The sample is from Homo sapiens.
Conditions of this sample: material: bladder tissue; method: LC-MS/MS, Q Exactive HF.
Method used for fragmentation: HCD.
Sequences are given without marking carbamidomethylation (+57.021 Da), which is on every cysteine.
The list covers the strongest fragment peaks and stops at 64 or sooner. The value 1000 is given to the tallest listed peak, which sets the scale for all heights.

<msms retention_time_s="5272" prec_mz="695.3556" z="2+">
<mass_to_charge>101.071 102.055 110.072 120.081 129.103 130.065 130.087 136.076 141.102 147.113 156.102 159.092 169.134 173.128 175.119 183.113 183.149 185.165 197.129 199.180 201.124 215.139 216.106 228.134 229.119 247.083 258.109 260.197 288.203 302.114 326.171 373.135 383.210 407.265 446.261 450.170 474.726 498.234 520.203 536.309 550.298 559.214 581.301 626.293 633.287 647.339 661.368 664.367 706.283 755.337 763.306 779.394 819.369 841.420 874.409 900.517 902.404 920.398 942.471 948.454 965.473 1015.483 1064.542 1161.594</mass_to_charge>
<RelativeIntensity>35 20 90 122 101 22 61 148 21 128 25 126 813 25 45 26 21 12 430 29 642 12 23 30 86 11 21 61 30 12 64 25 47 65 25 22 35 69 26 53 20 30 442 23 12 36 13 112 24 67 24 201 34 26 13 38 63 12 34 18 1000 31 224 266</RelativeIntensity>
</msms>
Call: DIPVWDQEFLK (0.99)
PTMs: none | Molecular formula: C66H96N14O19 | Intensity explained: 85% | From protein: S-phase kinase-associated protein 1 (SKP1, P63208) | Protein's organism: Homo sapiens | Measured neutral mass: 1388.697 Da | Residues whose order the peaks leave open: D1-I2
Explained peaks: 147.11: y1, 260.20: y2, 407.27: y3, 536.31: y4, 664.37: y5, 779.39: y6, 965.47: y7, 1064.54: y8, 1161.59: y9, 581.30: y9++, 229.12: b2, 326.17: b3, 129.10: y1-H2O, 130.09: y1-NH3, 647.34: y5-NH3, 948.45: y7-NH3, 474.73: y7-NH3++, 201.12: a2, 169.13: PV-CO internal, 197.13: PV internal, 258.11: QE internal, 302.11: WD internal, 373.14: DQE internal, 383.21: PVW internal, 498.23: PVWD internal, 520.20: DQEF internal, 559.21: WDQE internal, 626.29: PVWDQ internal, 755.34: PVWDQE internal, 101.07: Q immonium, 102.06: E immonium, 120.08: F immonium, 159.09: W immonium